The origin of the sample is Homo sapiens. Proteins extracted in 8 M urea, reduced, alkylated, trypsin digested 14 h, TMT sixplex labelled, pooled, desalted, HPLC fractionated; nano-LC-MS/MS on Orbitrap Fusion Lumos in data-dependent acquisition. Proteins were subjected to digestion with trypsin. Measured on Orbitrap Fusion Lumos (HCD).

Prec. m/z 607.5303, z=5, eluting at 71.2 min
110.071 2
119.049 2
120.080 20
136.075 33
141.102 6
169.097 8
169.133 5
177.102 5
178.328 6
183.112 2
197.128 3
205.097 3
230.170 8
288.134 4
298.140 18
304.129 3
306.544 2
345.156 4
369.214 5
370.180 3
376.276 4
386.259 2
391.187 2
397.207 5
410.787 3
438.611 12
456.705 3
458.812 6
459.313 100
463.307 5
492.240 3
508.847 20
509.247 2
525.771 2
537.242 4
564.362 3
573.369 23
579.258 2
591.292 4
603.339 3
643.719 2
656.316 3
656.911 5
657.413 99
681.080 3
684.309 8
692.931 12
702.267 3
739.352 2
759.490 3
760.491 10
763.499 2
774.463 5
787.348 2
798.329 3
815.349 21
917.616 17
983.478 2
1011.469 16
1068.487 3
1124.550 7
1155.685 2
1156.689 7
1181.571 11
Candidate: LNDGHFMPVLGFGTYAPAEVPK[+229.1629]SK[+229.1629] (very high)
Modified residues: a TMT 6/10/11-plex tag on K22 and a TMT 6/10/11-plex tag on K24 | Molecular formula: C135[13C]8H219N31[15N]2O37S | Explained intensity: 84% | Order taken from the database: L1-H5, F12-T14, P17-A18
Annotation: 110.07: Imm-H, 120.08: Imm-F, 136.08: Imm-Y, 141.10: AP-CO internal, 169.10: AP internal, 169.13: PV-CO internal, 177.10: GF-CO internal, 197.13: PV internal, 205.10: GF internal, 230.17: tag ion, 298.14: PAE internal, 306.54: y(4)³⁺, 376.28: y(1), 397.21: PAEV internal, 410.79: y(3)²⁺, 438.61: y(8)³⁺, 456.71: b(8)²⁺, 459.31: y(4)²⁺, 463.31: y(2), 508.85: y(5)²⁺, 509.25: a(5), 537.24: b(5), 564.36: y(6)-H2O²⁺, 573.37: y(6)²⁺, 591.29: b(11)²⁺, 656.32: b(12)-NH3²⁺, 657.41: y(8)²⁺, 684.31: b(6), 692.93: y(9)²⁺, 774.46: y(10)²⁺, 798.33: b(7)-NH3, 815.35: b(7), 917.62: y(4), 983.48: a(9), 1011.47: b(9), 1124.55: b(10), 1181.57: b(11)